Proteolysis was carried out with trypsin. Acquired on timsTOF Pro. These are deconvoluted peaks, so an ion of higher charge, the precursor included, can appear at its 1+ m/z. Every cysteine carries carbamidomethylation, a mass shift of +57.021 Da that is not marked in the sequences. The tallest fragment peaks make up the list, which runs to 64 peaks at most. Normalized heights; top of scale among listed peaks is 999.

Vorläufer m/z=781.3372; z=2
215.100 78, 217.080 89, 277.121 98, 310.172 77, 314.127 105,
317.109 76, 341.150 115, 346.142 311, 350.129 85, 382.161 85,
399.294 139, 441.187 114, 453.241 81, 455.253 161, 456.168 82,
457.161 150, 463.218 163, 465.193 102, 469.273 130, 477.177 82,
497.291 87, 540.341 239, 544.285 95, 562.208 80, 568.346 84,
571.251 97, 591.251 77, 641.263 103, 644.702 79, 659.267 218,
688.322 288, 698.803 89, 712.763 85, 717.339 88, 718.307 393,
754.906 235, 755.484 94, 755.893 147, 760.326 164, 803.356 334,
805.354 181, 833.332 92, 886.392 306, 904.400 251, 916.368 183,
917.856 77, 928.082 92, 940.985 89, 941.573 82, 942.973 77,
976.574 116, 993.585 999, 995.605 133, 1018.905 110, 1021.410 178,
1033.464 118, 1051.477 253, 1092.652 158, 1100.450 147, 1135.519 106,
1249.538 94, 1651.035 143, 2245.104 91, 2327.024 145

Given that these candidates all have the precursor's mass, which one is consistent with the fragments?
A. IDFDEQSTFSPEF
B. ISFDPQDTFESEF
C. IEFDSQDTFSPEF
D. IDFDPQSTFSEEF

Pick B, ISFDPQDTFESEF. Matched fragment ions of the b and y series: 0 for A, 6 for B, 0 for C and 3 for D.

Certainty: firm, 99%
Identified fragments:
382.161: y3
463.218: b4
688.322: b6
803.356: b7
904.400: b8
1051.477: b9
277.121: y2-H2O
886.392: b8-H2O
1033.464: b9-H2O
1249.538: b11-H2O
456.168: DPQD internal
718.307: PQDTFE internal